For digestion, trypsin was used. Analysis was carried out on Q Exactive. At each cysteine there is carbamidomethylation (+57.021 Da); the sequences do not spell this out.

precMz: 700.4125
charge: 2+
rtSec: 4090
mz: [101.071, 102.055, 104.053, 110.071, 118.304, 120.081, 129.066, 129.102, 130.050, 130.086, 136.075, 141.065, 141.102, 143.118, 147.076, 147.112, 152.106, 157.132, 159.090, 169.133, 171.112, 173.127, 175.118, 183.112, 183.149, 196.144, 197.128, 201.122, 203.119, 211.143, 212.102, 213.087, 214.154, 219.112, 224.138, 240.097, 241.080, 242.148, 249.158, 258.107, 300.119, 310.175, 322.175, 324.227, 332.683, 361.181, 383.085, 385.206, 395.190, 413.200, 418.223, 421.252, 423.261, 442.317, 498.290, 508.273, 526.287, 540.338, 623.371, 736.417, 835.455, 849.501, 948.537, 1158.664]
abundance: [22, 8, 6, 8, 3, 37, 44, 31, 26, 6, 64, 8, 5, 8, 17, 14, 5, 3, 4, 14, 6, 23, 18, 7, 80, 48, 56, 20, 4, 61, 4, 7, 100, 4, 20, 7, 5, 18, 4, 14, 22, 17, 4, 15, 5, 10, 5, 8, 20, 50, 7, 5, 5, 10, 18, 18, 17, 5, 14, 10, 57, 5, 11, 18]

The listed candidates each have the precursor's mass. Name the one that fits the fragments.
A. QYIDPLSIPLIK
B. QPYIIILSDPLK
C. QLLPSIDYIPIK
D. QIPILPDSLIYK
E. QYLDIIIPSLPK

D fits best.

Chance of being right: 0.99
Ion assignments:
214.154 a2
136.075 Y immonium
835.455 y7
413.200 int(LPDS)
129.102 y1-H2O
300.119 int(PDS)
101.071 a1
224.138 b2-H2O
1158.664 y10
242.148 b2
526.287 int(PDSLI)
310.175 y2
324.227 int(IPI)
623.371 y5
147.112 y1
948.537 y8
130.086 y1-NH3
423.261 y3
322.175 b3-NH3